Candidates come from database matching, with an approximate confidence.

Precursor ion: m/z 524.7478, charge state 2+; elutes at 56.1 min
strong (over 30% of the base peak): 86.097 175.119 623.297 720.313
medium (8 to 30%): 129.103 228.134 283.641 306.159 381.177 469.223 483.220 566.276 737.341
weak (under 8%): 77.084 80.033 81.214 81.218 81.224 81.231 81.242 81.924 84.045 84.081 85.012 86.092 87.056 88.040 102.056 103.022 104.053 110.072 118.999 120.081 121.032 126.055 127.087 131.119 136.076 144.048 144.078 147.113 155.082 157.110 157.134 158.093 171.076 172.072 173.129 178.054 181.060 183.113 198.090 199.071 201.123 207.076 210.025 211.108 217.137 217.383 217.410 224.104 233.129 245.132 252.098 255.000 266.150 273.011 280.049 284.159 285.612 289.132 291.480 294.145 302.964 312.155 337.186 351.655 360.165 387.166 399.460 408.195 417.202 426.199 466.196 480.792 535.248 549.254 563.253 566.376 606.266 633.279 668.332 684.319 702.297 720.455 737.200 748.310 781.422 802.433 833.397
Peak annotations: y1 +R 175.119, y2 +M 306.159, y3 +Y 469.223, y4 +P 566.276, y4 2+ 283.641, y5 +G 623.297, y6 +N 737.341, b2 +(pyro)-QS 199.071, b3 +L 312.155, b4 +N 426.199, b5 +G 483.220, y1-H2O 157.110, y1-NH3 158.093, y2-NH3 289.132, y4-NH3 549.254, y5-NH3 606.266, y6-NH3 720.313, y7-NH3 833.397, y7-NH3 2+ 417.202, b2-H2O 181.060, b3-H2O 294.145, b5-NH3 466.196, a1 84.045, a2 171.076, a3 284.159, int GP-CO 127.087, int NG-CO 144.078, int GP 155.082, int NG 172.072, int SL-CO 173.129, int SL-H2O 183.113, int SL 201.123, int LN 228.134, immonium L/I 86.097, immonium N 87.056, immonium M 104.053, immonium Y 136.076
Top hit: (pyro)-QSLNGPYMR
Confidence: 99%
Modifications: cyclisation to pyroglutamate on the N-terminus; Calculated monoisotopic mass: 1047.4808 Da; Precursor mass error: +0.3 ppm; Intensity explained: 68%; Protein match: Histone acetyltransferase KAT6A (KAT6A, Q92794); Protein positions: 1995-2003; Neutral mass: 1047.481 Da; Residues the ladder does not order: Q1-S2

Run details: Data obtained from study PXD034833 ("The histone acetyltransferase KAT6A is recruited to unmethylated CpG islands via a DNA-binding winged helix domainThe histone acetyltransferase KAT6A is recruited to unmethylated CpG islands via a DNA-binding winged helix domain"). The sample comes from Homo sapiens. Affinity purification–mass spectrometry to identify interaction partners of the histone acetyltransferase KAT6A. FLAG-HA-tagged wild-type KAT6A, a winged helix WH1 KQ-AA DNA-binding mutant and a FLAG-HA-GFP control were stably expressed in HEK293 cells and immunoprecipitated, in biological triplicates. Recorded for this sample: strain: HEK293; material: cells; extract: FLAG immunoprecipitation. The digest was prepared with trypsin. Precursors were fragmented using HCD; instrument: Q Exactive HF.